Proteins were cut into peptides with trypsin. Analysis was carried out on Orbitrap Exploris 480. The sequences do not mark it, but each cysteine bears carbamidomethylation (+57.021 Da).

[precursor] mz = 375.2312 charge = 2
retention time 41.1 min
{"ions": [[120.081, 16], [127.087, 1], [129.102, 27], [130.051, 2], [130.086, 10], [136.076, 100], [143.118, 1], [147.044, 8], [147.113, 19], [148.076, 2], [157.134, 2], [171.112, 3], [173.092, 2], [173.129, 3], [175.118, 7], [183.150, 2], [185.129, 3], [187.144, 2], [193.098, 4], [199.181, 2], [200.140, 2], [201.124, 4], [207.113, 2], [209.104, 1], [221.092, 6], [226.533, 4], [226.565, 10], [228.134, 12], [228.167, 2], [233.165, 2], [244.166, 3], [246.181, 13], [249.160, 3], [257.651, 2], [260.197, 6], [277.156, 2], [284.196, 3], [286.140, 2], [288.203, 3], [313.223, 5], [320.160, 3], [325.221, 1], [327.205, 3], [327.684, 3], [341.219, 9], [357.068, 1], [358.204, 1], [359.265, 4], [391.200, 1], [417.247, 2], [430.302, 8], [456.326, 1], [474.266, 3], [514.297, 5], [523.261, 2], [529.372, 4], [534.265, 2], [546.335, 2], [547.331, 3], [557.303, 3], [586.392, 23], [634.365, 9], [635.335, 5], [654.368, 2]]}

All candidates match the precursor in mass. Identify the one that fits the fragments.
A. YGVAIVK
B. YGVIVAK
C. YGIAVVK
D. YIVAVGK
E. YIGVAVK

Candidate A.

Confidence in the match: high
Identified fragments: 129.102 y1-H2O; 130.086 y1-NH3; 136.076 immonium Y; 143.118 VA-CO internal; 147.113 y1; 157.134 AI-CO internal; 171.112 VA internal; 185.129 AI internal; 193.098 a2; 221.092 b2; 228.134 GVA internal; 246.181 y2; 284.196 VAI internal; 320.160 b3; 341.219 GVAI internal; 359.265 y3; 391.200 b4; 430.302 y4; 529.372 y5; 586.392 y6